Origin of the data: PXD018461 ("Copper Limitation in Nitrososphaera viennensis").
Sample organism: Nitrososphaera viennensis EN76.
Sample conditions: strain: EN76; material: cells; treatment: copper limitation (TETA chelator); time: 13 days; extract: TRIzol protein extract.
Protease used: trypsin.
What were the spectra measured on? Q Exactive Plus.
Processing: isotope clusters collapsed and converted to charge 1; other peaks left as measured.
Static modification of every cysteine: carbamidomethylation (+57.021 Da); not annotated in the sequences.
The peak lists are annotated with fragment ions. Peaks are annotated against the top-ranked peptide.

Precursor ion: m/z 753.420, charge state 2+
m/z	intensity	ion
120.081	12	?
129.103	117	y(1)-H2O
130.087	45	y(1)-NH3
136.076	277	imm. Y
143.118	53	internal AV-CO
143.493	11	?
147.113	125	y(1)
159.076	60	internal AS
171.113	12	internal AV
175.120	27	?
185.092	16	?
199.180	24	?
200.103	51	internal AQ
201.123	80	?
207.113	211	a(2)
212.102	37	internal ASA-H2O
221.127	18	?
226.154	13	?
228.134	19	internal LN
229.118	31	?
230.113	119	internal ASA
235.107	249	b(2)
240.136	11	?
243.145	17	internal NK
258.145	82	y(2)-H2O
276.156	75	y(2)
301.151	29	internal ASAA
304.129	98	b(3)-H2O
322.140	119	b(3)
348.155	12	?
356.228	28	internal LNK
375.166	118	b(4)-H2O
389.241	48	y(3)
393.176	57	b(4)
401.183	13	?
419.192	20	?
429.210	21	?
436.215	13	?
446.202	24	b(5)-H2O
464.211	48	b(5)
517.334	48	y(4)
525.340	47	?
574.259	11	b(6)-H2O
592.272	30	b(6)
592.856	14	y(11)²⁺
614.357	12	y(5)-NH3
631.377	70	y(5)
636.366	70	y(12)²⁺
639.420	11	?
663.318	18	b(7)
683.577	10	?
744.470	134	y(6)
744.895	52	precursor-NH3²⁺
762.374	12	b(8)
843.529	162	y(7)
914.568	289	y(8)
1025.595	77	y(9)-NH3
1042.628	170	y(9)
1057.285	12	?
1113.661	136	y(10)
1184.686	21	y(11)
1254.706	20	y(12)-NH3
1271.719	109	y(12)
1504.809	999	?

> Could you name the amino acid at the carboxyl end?
Lysine, symbol K.

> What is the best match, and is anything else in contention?
YASAAQAVLNKIEK
Est. probability: 0.99

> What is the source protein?
3-hydroxybutyryl-CoA dehydratase (NVIE_008340, A0A060HPB6), residues 83 to 96.

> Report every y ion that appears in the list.
y1, y2, y3, y4, y5, y6, y7, y8, y9, y10, y11 and y12.

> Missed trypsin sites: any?
The sequence shows 1: after K11.

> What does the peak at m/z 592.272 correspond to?
The peak at m/z 592.272 is the ion b(6), which here means the first 6 residues (YASAAQ), charge 1+.